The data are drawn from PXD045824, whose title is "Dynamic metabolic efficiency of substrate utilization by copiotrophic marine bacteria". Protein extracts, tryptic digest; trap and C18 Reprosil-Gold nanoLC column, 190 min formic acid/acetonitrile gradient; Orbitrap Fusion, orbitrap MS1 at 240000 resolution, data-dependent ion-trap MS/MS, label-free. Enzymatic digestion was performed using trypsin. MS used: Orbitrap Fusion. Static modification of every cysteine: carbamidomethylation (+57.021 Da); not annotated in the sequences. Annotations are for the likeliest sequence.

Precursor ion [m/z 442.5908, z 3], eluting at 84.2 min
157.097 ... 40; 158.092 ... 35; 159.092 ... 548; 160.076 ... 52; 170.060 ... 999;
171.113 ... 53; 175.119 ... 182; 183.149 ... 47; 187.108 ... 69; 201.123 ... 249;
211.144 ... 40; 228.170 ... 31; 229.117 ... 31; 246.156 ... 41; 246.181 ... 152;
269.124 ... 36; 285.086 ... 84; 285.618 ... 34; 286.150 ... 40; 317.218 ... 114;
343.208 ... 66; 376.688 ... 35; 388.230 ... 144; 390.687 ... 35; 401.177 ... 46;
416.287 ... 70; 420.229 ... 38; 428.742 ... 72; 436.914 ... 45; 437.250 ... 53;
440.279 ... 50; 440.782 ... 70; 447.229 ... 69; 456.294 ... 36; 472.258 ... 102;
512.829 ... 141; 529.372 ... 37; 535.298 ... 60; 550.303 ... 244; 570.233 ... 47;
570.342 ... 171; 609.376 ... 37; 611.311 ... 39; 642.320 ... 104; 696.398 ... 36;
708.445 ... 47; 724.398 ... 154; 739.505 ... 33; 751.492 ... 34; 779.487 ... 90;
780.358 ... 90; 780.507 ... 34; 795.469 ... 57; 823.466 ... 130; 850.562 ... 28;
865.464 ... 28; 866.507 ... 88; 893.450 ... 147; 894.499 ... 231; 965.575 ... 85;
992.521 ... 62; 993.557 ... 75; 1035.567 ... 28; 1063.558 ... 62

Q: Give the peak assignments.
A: 159.09 is imm. W, 570.34 is y10(2+), 246.18 is y2, 893.45 is b7-NH3, 512.83 is y9(2+), 317.22 is y3, 416.29 is y4, 447.23 is b7-NH3(2+), 992.52 is b8-NH3, 1063.56 is b9-NH3, 437.25 is precursor-NH3(3+) M+1, 570.23 is b4-NH3, 401.18 is internal DER, 436.91 is precursor-NH3(3+), 529.37 is y5, 390.69 is b6-NH3(2+), 285.62 is b4-NH3(2+), 739.51 is y7, 228.17 is y2-H2O

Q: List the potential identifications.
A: WDERPLLVAVK
Assignment confidence: 99%

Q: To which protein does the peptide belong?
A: 3-methylmercaptopropionyl-CoA ligase (dmdB, Q5LRT0, Ruegeria pomeroyi), residues 472 to 482.